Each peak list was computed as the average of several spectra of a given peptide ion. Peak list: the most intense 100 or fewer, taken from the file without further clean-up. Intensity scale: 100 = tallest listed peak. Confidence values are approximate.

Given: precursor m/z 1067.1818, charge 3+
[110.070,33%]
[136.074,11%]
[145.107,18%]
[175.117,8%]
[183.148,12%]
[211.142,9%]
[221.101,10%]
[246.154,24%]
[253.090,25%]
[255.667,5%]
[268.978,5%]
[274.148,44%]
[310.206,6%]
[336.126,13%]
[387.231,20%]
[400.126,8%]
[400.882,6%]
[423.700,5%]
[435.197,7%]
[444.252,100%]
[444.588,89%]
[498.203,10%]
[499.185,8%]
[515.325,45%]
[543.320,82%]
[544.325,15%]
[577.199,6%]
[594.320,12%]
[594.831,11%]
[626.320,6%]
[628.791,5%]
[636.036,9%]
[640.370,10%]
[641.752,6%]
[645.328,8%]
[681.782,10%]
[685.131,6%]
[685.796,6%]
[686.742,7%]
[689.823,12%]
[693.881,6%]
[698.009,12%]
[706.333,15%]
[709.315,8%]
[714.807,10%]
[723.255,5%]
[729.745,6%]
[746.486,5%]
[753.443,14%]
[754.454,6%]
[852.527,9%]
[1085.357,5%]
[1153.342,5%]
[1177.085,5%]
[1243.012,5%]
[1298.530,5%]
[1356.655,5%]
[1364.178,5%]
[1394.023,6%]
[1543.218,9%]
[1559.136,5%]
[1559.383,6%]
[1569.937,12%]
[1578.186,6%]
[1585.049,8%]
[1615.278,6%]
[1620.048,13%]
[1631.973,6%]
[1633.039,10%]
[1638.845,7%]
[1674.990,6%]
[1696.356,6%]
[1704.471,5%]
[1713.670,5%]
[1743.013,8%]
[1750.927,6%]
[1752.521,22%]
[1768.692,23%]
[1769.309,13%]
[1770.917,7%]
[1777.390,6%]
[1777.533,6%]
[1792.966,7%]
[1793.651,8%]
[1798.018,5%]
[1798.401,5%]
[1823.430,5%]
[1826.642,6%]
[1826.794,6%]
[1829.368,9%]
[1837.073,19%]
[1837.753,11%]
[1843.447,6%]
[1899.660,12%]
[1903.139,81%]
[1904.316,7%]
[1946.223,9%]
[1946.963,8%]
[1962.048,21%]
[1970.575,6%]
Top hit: [+144.1021]-ELGVPIVM[+15.9949]HDYLTGGFTAN[+0.9840]TSLSHYC[+57.0215]R (90%)
Modified residues: an iTRAQ 4-plex tag on the N-terminus, oxidation on M8, deamidation on N19 and carbamidomethylation on C26; Elemental formula: C138[13C]3H215N36[15N]O44S2; Intensity explained: 37%; Backbone bonds with an ion: 10 of 26; Protein's organism: Arabidopsis thaliana; Residues whose order the peaks leave open: M8-D10, Y11-H24, Y25-C26
Interpreted peaks: immonium H = 110.070; immonium Y = 136.074; intact tag = 145.107; y1 = 175.117; a1 = 246.154; b1 = 274.148; int. VPI = 310.206; b2 = 387.231; int. M[+15.9949]HD = 400.126; b3 = 444.252; y3 = 498.203; int. VM[+15.9949]HD = 499.185; a4 = 515.325; b4 = 543.320; b4 isotope = 544.325; b10(2+) = 626.320; b5 = 640.370; int. PIVM[+15.9949]HD = 709.315; b6 = 753.443; b6 isotope = 754.454; b7 = 852.527

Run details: The sample was prepared from Arabidopsis thaliana. These are HCD spectra.